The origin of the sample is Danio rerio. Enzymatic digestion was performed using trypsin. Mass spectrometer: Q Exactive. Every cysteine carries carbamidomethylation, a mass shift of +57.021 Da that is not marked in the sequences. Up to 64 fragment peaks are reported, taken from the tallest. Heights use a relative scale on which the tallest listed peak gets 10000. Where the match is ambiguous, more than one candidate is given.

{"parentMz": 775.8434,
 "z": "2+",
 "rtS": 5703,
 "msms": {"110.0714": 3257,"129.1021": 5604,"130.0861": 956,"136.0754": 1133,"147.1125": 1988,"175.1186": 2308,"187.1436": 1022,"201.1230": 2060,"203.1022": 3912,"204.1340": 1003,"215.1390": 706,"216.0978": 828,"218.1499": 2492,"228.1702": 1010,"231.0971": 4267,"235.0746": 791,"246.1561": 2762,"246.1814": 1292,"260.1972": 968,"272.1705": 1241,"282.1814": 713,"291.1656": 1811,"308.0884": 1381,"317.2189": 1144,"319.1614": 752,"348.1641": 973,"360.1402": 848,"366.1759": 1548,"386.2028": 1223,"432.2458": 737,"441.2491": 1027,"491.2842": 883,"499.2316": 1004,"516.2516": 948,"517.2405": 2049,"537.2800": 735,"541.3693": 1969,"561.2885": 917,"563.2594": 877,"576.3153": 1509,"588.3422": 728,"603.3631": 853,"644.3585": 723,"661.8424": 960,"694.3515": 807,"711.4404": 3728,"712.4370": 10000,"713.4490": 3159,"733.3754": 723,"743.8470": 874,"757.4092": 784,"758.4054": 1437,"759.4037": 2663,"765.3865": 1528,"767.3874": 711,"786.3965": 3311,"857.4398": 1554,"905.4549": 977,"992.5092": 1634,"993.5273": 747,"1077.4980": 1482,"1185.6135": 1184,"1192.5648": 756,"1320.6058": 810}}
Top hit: TEENGDSTEAAEVKA - almost certain
Calculated mass: 1549.6744 Da
Error: -1.4 ppm
Intensity explained: 18%
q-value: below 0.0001
Taxon: Danio rerio
Interpreted peaks:
ion	m/z
b2	231.0971
a2	203.1022
y2	218.1499
y2-NH3	201.1230
y11	1077.4980
y3	317.2189
y9	905.4549
b3	360.1402
y13	1320.6058
y6	588.3422
Probable second peptide in the scan: EVHSQLAPGQEEVK, charge 2, m/z 775.90; its peaks: y1 147.1125, y2 246.1814, b3 366.1759, b6 694.3515, b7 765.3865, y7 786.3965, y8 857.4398, y11 1185.6135